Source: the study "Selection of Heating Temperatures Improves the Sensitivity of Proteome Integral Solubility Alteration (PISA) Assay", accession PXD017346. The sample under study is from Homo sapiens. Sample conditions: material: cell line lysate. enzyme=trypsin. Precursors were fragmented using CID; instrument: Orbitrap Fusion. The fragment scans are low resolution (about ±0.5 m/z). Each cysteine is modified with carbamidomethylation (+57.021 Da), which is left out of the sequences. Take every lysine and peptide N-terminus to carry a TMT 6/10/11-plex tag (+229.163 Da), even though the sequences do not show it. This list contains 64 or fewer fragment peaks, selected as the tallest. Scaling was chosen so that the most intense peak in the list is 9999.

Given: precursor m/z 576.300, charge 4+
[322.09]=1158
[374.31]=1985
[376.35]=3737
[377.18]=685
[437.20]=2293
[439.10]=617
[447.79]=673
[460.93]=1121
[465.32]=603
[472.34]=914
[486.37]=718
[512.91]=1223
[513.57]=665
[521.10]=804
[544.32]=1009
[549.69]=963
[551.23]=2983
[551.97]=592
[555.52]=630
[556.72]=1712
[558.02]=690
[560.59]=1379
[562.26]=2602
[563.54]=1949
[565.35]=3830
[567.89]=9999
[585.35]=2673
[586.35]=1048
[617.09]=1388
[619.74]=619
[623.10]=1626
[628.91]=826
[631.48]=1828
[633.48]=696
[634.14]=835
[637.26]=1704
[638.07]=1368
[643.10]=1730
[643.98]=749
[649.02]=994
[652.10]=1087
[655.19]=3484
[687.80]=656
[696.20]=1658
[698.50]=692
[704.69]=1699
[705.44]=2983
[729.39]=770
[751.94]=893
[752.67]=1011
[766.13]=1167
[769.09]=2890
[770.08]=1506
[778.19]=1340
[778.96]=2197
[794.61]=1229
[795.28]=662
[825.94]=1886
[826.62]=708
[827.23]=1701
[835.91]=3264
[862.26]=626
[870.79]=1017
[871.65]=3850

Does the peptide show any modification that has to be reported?
Yes - oxidation on M16.

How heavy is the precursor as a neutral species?
Result 2301.171 Da; calc: (m/z − 1.00728) × 4.

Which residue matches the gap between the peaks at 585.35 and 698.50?
The spacing comes out at 113.15. That corresponds to leucine or isoleucine (L/I), residue mass 113.08.

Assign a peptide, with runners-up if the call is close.
* EILLEMIHSIQNSQDM(ox)R (confidence 99%)

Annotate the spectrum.
322.09 -> y2; 437.20 -> y3; 447.79 -> y7²⁺; 472.34 -> b2; 565.35 -> y4; 585.35 -> b3; 586.35 -> b3+i; 652.10 -> y5; 698.50 -> b4; 766.13 -> y6; 769.09 -> b11²⁺; 825.94 -> b12²⁺

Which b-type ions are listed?
b2, b3, b4, b11 and b12.

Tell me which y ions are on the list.
y2, y3, y4, y5, y6 and y7.